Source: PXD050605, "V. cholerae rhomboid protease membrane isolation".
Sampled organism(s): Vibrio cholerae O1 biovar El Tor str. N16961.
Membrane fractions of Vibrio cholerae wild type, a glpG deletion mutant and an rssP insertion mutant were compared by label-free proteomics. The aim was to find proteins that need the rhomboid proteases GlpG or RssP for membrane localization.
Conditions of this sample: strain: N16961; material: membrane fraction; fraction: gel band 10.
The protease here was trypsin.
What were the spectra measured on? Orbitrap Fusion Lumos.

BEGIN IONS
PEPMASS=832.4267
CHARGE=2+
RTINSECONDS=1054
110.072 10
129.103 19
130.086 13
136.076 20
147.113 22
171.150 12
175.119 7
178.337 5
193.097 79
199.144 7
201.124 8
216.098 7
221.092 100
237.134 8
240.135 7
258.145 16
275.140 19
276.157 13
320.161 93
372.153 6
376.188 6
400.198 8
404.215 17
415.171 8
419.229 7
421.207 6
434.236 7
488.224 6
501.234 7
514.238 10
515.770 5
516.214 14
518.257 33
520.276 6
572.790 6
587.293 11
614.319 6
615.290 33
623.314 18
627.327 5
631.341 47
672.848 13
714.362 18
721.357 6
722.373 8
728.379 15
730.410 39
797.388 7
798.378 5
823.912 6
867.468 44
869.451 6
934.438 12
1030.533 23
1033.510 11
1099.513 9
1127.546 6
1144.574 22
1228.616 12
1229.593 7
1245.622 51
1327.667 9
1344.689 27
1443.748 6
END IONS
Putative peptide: GYVVTNYHVINGAEK (0.99)
PTMs: none
Formula: C75H114N20O23
Calculated mass: 1662.8366 Da
Bond coverage: 12 of 14
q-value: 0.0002
Protein match: peptidase Do (VC_0566, Q9KUF5)
Location: 103-117
Annotation: 110.072 immonium H, 129.103 y_1-H2O, 130.086 y_1-NH3, 136.076 immonium Y, 147.113 y_1, 171.150 int(VV-CO), 193.097 a_2, 199.144 int(VV), 201.124 int(VT), 216.098 int(TN), 221.092 b_2, 237.134 int(HV), 258.145 y_2-H2O, 276.157 y_2, 320.161 b_3, 372.153 int(NGAE), 400.198 int(YHV), 404.215 y_4, 415.171 int(NYH), 419.229 b_4, 434.236 y_8²⁺, 501.234 y_5-NH3, 514.238 int(NYHV), 515.770 y_9²⁺, 518.257 y_5, 520.276 b_5, 572.790 y_10²⁺, 614.319 y_6-NH3, 623.314 y_11²⁺, 631.341 y_6, 672.848 y_12²⁺, 730.410 y_7, 797.388 b_7, 823.912 prec-NH3²⁺, 867.468 y_8, 934.438 b_8, 1030.533 y_9, 1033.510 b_9, 1127.546 y_10-NH3, 1144.574 y_10, 1245.622 y_11, 1327.667 y_12-NH3, 1344.689 y_12, 1443.748 y_13